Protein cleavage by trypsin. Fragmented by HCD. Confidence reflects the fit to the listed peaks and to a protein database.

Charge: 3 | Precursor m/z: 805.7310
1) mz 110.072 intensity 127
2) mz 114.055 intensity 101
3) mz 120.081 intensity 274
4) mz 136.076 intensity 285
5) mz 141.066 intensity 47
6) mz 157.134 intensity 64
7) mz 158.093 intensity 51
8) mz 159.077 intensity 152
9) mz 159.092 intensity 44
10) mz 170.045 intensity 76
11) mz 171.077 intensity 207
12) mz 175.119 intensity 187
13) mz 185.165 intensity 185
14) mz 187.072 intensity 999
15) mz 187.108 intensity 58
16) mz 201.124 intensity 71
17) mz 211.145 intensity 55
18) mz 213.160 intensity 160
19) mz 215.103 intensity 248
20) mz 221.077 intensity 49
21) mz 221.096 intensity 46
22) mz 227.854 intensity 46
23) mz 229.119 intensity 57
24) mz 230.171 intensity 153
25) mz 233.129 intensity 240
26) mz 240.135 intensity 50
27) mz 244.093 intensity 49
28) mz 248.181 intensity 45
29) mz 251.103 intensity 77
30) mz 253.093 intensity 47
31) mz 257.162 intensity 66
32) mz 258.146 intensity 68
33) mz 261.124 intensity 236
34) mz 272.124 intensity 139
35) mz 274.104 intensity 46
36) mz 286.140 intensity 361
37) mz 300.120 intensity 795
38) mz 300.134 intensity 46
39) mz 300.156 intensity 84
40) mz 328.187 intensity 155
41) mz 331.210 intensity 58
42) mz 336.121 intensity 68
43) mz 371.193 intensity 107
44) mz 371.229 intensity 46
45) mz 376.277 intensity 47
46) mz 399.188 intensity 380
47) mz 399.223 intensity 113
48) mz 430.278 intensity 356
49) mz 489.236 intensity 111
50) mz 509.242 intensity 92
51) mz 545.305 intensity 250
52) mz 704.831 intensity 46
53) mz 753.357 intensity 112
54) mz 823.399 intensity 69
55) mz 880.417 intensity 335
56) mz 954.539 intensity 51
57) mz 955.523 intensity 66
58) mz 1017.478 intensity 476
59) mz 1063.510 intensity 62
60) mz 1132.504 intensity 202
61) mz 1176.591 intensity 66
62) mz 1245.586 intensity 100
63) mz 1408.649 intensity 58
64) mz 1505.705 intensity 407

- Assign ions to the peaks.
  y1 +R: 175.119
y3 +GV: 331.210
y4 +V: 430.278
y5 +D: 545.305
y7 +YD: 823.399
y8 +G: 880.417
y9 +H: 1017.478
y9++: 509.242
y10 +D: 1132.504
y11 +I: 1245.586
y12 +Y: 1408.649
y12++: 704.831
y13 +P: 1505.705
y13++: 753.357
b1 +(+42.01)-A: 114.055
b2 +G: 171.077
b3 +E: 300.120
b4 +V: 399.188
y1-NH3: 158.093
y2-NH3: 257.162
a3: 272.124
a4: 371.193
GE-CO internal: 159.077
VI-CO internal: 185.165
GE internal: 187.072
VD-CO internal: 187.108
EV-CO internal: 201.124
LP internal: 211.145
VI internal: 213.160
VD internal: 215.103
EV internal: 229.119
PY-CO internal: 233.129
DH internal: 253.093
PY internal: 261.124
GEV internal: 286.140
DAL internal: 300.156
IVD internal: 328.187
GYD internal: 336.121
GEVI internal: 399.223
PYID internal: 489.236
immonium H: 110.072
immonium Y: 136.076

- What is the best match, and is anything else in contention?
  (+42.01)-AGEVIVDALPYIDHGYDDVGVR (99%)

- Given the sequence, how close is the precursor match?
  Using the theoretical m/z of 805.7324, one obtains an error of -1.8 ppm.

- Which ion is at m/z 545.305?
  m/z 545.305, ion y5, the last 5 residues (DVGVR), charge 1+.